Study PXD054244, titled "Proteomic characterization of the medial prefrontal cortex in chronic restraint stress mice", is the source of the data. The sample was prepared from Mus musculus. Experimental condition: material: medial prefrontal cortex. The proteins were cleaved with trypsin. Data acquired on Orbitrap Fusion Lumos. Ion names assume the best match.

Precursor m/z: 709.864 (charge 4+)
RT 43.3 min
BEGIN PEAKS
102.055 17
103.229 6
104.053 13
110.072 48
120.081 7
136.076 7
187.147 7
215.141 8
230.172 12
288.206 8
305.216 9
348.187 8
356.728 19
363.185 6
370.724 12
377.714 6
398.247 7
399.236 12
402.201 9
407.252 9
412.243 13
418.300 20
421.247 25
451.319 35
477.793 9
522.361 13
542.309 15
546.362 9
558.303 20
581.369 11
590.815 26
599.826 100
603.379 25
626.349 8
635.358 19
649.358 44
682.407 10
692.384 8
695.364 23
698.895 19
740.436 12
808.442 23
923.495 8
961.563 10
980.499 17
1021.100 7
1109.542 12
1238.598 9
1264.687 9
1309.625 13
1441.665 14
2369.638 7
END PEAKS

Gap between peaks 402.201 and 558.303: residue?
The match is arginine (R): gap 156.102, residue mass 156.101.

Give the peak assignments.
402.20: y5, 558.30: y6 +R, 695.36: y7 +H, 348.19: y7++, 808.44: y8 +I, 980.50: y10 +GD, 1109.54: y11 +E, 1238.60: y12 +E, 1309.63: y13 +A, 418.30: b1 +[+304.2071]-L, 546.36: b2 +Q, 603.38: b3 +G, 740.44: b4 +H, 370.72: b4++, 421.25: b5++ +T, 477.79: b6++ +L, 542.31: b7++ +E, 599.83: b8++ +D, 649.36: b9++ +V, 698.90: b10++ +V, 412.24: b5-H2O++, 590.82: b8-H2O++, 187.15: TL-CO internal, 215.14: TL internal, 407.25: IHR internal, 102.06: immonium E, 104.05: immonium M, 110.07: immonium H, 305.22: whole tag

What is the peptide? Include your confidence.
[+304.2071]-LQGHTLEDVVMAEEGDIHRPGSAA (99%)

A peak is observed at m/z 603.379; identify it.
m/z 603.379 is identified as b3, representing the first 3 residues (LQG), charge 1+.

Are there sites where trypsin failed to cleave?
Missed cleavages: none.

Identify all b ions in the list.
b1, b2, b3, b4, b5, b6, b7, b8, b9 and b10.